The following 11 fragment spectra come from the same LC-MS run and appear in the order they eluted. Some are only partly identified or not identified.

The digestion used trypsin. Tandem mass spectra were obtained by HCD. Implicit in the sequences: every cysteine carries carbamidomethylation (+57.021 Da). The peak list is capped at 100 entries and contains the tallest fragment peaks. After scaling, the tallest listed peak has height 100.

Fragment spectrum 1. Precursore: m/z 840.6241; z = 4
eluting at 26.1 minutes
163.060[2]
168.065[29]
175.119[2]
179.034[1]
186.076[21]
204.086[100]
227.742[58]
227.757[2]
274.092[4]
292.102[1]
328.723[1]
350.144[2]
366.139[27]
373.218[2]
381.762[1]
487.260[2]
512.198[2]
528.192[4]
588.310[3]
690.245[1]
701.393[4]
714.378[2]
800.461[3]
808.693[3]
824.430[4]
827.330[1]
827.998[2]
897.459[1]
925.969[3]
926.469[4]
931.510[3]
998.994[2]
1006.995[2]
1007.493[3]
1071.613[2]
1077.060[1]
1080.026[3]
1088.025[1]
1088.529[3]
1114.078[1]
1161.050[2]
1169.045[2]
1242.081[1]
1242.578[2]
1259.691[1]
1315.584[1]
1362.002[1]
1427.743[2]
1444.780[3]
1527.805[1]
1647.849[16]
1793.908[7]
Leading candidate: ANSTGTLVITNPTR plus an N-glycan near 1915 Da; its composition is open (prob. 0.90)
Explained peaks: 175.119 -> y1; 373.218 -> y3; 487.260 -> y4; 588.310 -> y5; 701.393 -> y6; 800.461 -> y7; 1071.613 -> y10; 1259.691 -> y12; 168.065 -> HexNAc-2H2O oxonium; 186.076 -> HexNAc-H2O oxonium; 204.086 -> HexNAc oxonium; 366.139 -> HexHexNAc oxonium; 512.198 -> HexHexNAcFuc oxonium; 528.192 -> Hex2HexNAc oxonium; 824.430 -> Y1++; 897.459 -> Y1+Fuc++; 925.969 -> Y2++; 998.994 -> Y2+Fuc++; 1006.995 -> Y3++; 1088.025 -> Y4++; 1169.045 -> Y5++; 1444.780 -> Y0; 1647.849 -> Y1; 1793.908 -> Y1+Fuc; 926.469 -> Y2++ isotope; 1007.493 -> Y3++ isotope

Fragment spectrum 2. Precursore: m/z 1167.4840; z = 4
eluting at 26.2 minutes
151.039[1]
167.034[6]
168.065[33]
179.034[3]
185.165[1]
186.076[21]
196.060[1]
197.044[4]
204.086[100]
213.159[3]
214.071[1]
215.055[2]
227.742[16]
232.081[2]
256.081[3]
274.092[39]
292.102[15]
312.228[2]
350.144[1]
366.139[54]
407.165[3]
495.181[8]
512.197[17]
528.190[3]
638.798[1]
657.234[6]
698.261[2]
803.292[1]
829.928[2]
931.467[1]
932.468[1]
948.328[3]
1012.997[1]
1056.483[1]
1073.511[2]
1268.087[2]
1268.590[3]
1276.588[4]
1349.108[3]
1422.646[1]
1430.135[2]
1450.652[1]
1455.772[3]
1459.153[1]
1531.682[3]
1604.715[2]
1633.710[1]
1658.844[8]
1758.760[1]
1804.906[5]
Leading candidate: VLVAPPSEEAN[+3210.1373]TTK picked at isotope +1 (prob. 0.90)
Calculated mass: 4664.8990 Da | Bond coverage: 3 of 13
Explained peaks: 1073.511 -> y10; 213.159 -> b2; 312.228 -> b3; 1056.483 -> y10-NH3; 185.165 -> a2; 168.065 -> HexNAc-2H2O oxonium; 186.076 -> HexNAc-H2O oxonium; 204.086 -> HexNAc oxonium; 274.092 -> NeuAc-H2O oxonium; 292.102 -> NeuAc oxonium; 366.139 -> HexHexNAc oxonium; 512.197 -> HexHexNAcFuc oxonium; 528.190 -> Hex2HexNAc oxonium; 657.234 -> HexHexNAcNeuAc oxonium; 829.928 -> Y1++; 931.467 -> Y2++; 1455.772 -> Y0; 1658.844 -> Y1; 1804.906 -> Y1+Fuc

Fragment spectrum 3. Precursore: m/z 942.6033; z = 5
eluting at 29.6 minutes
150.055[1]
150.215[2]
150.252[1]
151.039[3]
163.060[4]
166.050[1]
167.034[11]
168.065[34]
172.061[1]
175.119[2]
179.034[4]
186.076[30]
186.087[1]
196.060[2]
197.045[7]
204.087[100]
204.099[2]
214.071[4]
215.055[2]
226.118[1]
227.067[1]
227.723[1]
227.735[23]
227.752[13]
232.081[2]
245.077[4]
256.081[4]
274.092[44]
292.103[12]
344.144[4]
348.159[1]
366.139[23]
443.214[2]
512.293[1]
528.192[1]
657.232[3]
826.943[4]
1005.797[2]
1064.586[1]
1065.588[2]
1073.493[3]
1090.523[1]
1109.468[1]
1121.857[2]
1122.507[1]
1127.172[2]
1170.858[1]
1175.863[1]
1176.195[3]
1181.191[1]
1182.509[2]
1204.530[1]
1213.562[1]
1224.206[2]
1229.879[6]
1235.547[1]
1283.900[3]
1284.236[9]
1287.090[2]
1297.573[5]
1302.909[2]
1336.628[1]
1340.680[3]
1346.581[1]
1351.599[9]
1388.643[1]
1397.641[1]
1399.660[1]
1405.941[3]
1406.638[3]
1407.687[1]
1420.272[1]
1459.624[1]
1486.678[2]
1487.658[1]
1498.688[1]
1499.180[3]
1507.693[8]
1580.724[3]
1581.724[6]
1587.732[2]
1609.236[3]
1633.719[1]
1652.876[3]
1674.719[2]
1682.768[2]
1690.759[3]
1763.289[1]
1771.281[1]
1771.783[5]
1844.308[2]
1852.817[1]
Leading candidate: EDVVFTCQVEHDSQPAITEN[+1897.6821]HTVR (prob. 0.90)
Calculated mass: 4707.9751 Da | Bond coverage: 8 of 23
Explained peaks: 175.119 -> y1; 512.293 -> y4; 245.077 -> b2; 344.144 -> b3; 443.214 -> b4; 1459.624 -> b12; 1674.719 -> b14; 1771.783 -> b15; 1587.732 -> y14-NH3; 227.067 -> b2-H2O; 168.065 -> HexNAc-2H2O oxonium; 186.076 -> HexNAc-H2O oxonium; 204.087 -> HexNAc oxonium; 274.092 -> NeuAc-H2O oxonium; 292.103 -> NeuAc oxonium; 366.139 -> HexHexNAc oxonium; 528.192 -> Hex2HexNAc oxonium; 657.232 -> HexHexNAcNeuAc oxonium; 1121.857 -> Y2+Fuc+++; 1127.172 -> Y3+++; 1181.191 -> Y4+++; 1507.693 -> Y1++; 1580.724 -> Y1+Fuc++; 1609.236 -> Y2++; 1771.281 -> Y4++; 226.118 -> int QP

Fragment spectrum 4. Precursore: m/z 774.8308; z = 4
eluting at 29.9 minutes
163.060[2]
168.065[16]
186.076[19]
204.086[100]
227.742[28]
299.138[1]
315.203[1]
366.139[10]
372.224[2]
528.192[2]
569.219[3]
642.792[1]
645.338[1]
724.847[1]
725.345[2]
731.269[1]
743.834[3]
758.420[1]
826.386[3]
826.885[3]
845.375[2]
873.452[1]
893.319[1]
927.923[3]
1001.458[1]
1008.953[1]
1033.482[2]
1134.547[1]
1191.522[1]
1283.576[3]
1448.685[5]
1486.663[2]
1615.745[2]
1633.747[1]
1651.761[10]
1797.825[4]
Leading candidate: N[+1647.6132]STLCDLCIGPAK (prob. 0.90)
Calculated mass: 3095.2932 Da | Bond coverage: 6 of 12
Explained peaks: 315.203 -> y3; 372.224 -> y4; 645.338 -> y6; 758.420 -> y7; 873.452 -> y8; 1033.482 -> y9; 168.065 -> HexNAc-2H2O oxonium; 186.076 -> HexNAc-H2O oxonium; 204.086 -> HexNAc oxonium; 366.139 -> HexHexNAc oxonium; 528.192 -> Hex2HexNAc oxonium; 724.847 -> Y0++; 826.386 -> Y1++; 927.923 -> Y2++; 1008.953 -> Y3++; 1448.685 -> Y0; 1651.761 -> Y1; 1797.825 -> Y1+Fuc; 725.345 -> Y0++ isotope; 826.885 -> Y1++ isotope

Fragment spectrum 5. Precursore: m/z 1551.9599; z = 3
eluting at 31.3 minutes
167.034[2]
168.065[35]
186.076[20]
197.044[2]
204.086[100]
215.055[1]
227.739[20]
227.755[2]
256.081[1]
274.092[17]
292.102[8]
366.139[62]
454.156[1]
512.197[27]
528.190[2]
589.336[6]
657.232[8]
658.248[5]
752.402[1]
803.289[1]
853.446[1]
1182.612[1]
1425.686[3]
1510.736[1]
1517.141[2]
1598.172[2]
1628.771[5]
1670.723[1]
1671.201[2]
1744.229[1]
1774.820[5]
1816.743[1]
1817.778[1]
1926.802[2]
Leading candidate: NESLETYPLTMK, glycosylated (about 3227 Da of glycan, composition uncertain), taking the precursor as the M+1 isotope peak (prob. 0.90)
Explained peaks: 589.336 -> y5; 752.402 -> y6; 853.446 -> y7; 1182.612 -> y10; 168.065 -> HexNAc-2H2O oxonium; 186.076 -> HexNAc-H2O oxonium; 204.086 -> HexNAc oxonium; 274.092 -> NeuAc-H2O oxonium; 292.102 -> NeuAc oxonium; 366.139 -> HexHexNAc oxonium; 512.197 -> HexHexNAcFuc oxonium; 528.190 -> Hex2HexNAc oxonium; 657.232 -> HexHexNAcNeuAc oxonium; 1425.686 -> Y0; 1628.771 -> Y1; 1774.820 -> Y1+Fuc

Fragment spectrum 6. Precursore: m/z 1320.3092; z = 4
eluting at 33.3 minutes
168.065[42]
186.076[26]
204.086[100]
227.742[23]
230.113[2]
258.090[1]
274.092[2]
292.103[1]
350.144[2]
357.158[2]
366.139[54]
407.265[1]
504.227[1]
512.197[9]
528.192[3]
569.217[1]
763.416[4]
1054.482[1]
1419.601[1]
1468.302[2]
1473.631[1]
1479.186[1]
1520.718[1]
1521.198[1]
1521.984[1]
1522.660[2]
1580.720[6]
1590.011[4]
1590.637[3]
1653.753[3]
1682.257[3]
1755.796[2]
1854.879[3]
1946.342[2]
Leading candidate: not identified

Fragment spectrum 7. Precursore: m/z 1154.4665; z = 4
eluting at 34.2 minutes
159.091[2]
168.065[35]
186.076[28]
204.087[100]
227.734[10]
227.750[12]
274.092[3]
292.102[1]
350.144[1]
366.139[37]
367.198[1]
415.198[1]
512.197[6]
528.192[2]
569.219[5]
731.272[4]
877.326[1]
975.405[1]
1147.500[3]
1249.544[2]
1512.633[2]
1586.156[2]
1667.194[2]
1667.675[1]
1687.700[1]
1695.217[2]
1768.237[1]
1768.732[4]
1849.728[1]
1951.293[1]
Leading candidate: no reliable match

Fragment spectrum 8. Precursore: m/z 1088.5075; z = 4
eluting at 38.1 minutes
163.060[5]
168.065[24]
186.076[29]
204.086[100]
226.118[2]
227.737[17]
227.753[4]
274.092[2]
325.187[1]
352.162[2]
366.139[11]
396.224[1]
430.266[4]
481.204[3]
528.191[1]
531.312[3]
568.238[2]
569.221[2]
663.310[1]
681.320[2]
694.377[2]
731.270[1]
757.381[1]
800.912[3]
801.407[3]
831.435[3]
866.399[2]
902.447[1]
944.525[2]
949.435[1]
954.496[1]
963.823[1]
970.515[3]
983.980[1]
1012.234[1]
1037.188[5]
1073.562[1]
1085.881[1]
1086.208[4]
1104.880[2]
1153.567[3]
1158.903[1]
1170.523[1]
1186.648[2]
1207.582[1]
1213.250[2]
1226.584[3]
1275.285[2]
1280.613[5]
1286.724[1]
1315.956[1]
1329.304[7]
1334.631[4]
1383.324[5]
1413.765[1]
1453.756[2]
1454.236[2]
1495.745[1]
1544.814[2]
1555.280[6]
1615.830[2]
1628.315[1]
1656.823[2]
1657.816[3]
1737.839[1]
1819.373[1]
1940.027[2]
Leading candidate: VDHESLN[+1444.5339]ATPQVAMQVLEIHYTPSVK (prob. 0.90)
Calculated mass: 4349.9983 Da | Bond coverage: 15 of 25
Explained peaks: 430.266 -> y4; 531.312 -> y5; 694.377 -> y6; 831.435 -> y7; 944.525 -> y8; 1073.562 -> y9; 1186.648 -> y10; 396.224 -> y10+++; 1413.765 -> y12; 1544.814 -> y13; 1940.027 -> y17; 970.515 -> y17++; 352.162 -> b3; 481.204 -> b4; 568.238 -> b5; 681.320 -> b6; 866.399 -> b8; 663.310 -> b6-H2O; 949.435 -> b9-H2O; 168.065 -> HexNAc-2H2O oxonium; 186.076 -> HexNAc-H2O oxonium; 204.086 -> HexNAc oxonium; 366.139 -> HexHexNAc oxonium; 528.191 -> Hex2HexNAc oxonium; 1037.188 -> Y1+++; 1085.881 -> Y1+Fuc+++; 1104.880 -> Y2+++; 1153.567 -> Y2+Fuc+++; 1158.903 -> Y3+++; 1555.280 -> Y1++; 1628.315 -> Y1+Fuc++; 1656.823 -> Y2++; 1737.839 -> Y3++; 226.118 -> int PQ; 325.187 -> int PQV; 1086.208 -> Y1+Fuc+++ isotope

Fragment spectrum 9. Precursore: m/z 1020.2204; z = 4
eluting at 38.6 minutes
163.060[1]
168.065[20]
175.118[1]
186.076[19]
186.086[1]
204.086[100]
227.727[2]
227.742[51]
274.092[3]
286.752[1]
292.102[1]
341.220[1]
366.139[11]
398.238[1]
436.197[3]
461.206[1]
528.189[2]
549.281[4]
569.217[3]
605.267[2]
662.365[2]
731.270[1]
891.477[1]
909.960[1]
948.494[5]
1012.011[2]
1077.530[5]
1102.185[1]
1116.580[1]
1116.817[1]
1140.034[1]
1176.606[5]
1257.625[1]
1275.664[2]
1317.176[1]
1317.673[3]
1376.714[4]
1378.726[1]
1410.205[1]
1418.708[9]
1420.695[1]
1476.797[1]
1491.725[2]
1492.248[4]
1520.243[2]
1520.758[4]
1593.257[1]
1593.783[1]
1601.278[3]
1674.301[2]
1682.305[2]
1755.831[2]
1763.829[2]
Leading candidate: GSQGQFPLTQNVTVVEGGTAILTCR carrying about 1445 Da of N-glycan of unsettled composition (prob. 0.90)
Explained peaks: 175.118 -> y1; 436.197 -> y3; 549.281 -> y4; 662.365 -> y5; 891.477 -> y8; 948.494 -> y9; 1077.530 -> y10; 1176.606 -> y11; 1275.664 -> y12; 1376.714 -> y13; 909.960 -> y17++; 605.267 -> b6; 1257.625 -> b12; 168.065 -> HexNAc-2H2O oxonium; 186.076 -> HexNAc-H2O oxonium; 204.086 -> HexNAc oxonium; 366.139 -> HexHexNAc oxonium; 528.189 -> Hex2HexNAc oxonium; 1317.176 -> Y0++; 1418.708 -> Y1++; 1491.725 -> Y1+Fuc++; 1520.243 -> Y2++; 1593.257 -> Y2+Fuc++; 1601.278 -> Y3++; 1682.305 -> Y4++; 186.086 -> int QG; 1317.673 -> Y0++ isotope; 1520.758 -> Y2++ isotope

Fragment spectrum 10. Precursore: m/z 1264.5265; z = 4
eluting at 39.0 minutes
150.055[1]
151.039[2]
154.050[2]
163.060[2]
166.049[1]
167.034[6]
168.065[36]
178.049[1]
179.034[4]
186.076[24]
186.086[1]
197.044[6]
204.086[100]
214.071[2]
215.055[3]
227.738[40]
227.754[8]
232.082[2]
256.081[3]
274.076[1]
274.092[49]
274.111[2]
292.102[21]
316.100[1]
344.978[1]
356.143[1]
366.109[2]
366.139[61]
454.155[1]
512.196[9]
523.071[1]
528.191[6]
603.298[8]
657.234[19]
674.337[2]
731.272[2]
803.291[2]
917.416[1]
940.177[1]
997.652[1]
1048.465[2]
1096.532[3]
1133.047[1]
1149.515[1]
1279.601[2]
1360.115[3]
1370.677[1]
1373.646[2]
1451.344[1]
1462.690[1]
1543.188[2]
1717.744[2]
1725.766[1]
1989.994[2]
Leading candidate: AVISLLNETMNEAPEETK, glycosylated (about 3065 Da of glycan, composition uncertain), taking the precursor as the M+1 isotope peak (prob. 0.90)
Explained peaks: 603.298 -> y5; 674.337 -> y6; 917.416 -> y8; 1048.465 -> y9; 1149.515 -> y10; 168.065 -> HexNAc-2H2O oxonium; 186.076 -> HexNAc-H2O oxonium; 204.086 -> HexNAc oxonium; 274.092 -> NeuAc-H2O oxonium; 292.102 -> NeuAc oxonium; 366.139 -> HexHexNAc oxonium; 512.196 -> HexHexNAcFuc oxonium; 528.191 -> Hex2HexNAc oxonium; 657.234 -> HexHexNAcNeuAc oxonium; 1096.532 -> Y1++; 1360.115 -> Y4++; 356.143 -> int PEE

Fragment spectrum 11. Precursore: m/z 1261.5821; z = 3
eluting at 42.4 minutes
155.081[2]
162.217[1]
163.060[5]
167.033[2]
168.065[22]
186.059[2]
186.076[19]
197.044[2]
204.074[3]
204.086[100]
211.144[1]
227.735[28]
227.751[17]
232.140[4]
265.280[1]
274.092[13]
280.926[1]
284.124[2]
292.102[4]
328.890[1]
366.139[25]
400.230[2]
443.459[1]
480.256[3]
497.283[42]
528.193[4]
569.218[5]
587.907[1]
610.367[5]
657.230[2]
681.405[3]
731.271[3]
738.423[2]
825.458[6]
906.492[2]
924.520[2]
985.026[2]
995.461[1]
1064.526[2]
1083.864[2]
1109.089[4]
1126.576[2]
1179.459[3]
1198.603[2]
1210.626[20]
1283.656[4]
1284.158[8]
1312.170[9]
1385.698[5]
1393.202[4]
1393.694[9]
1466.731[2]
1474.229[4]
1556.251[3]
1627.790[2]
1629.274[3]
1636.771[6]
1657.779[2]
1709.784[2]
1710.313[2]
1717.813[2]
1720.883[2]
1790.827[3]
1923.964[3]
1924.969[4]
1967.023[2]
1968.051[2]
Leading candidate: IGPGEPLELLCNVSGALPPAGR plus an N-glycan near 1566 Da; its composition is open (prob. 0.90)
Explained peaks: 232.140 -> y2; 400.230 -> y4; 497.283 -> y5; 610.367 -> y6; 681.405 -> y7; 738.423 -> y8; 825.458 -> y9; 924.520 -> y10; 1198.603 -> y12; 906.492 -> b9; 1720.883 -> b17; 480.256 -> y5-NH3; 168.065 -> HexNAc-2H2O oxonium; 186.076 -> HexNAc-H2O oxonium; 204.086 -> HexNAc oxonium; 366.139 -> HexHexNAc oxonium; 528.193 -> Hex2HexNAc oxonium; 1109.089 -> Y0++; 1210.626 -> Y1++; 1283.656 -> Y1+Fuc++; 1312.170 -> Y2++; 1393.202 -> Y3++; 1474.229 -> Y4++; 155.081 -> int GP; 211.144 -> int PL; 284.124 -> int PGE; 1284.158 -> Y1+Fuc++ isotope; 1393.694 -> Y3++ isotope